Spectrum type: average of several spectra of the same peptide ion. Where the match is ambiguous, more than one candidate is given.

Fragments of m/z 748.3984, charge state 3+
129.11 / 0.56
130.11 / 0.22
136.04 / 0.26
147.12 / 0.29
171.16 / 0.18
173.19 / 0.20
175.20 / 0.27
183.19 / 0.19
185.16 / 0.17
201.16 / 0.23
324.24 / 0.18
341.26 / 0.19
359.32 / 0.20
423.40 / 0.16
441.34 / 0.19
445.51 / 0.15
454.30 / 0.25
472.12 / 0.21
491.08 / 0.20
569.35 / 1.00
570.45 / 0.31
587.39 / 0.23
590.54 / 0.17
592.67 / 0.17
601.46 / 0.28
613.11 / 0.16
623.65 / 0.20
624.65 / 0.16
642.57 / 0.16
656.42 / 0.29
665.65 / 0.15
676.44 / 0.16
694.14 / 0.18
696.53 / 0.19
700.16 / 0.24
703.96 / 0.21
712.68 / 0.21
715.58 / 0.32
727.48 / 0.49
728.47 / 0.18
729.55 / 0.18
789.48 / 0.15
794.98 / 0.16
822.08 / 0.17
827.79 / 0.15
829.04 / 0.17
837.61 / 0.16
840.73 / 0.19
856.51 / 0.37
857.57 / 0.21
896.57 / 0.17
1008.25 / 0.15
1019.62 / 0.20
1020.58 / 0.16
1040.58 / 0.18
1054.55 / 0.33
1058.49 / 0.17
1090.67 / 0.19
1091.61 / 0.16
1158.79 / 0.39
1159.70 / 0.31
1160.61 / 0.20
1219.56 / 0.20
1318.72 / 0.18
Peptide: KTELEPKVVEAYEASPPEVK, 0.99
Mods: none
Theoretical neutral mass: 2242.1733 Da
Explained intensity: 43%
Residues whose order the peaks leave open: K1-E3, L4-E5, P6-V8, P16-V19
Identified fragments:
- 569.35: y5
- 129.11: y1-H2O
- 727.48: y7
- 856.51: y8
- 570.45: y5 isotope
- 656.42: y6
- 147.12: y1
- 601.46: b5 or y11-H2O++
- 136.04: Imm-Y
- 454.30: b4-H2O or y4-H2O
- 857.57: y8 isotope
- 1019.62: y9
- 359.32: b3
- 1219.56: y11
- 341.26: b3-H2O
- 1090.67: y10
- 728.47: y7 isotope
- 1318.72: y12
- 822.08: y15++
- 829.04: b15-H2O++
- 1091.61: y10 isotope
- 613.11: b11++

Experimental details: The sample was taken from Zea mays. Frag. method: HCD. Fragment tolerance: 0.5 m/z.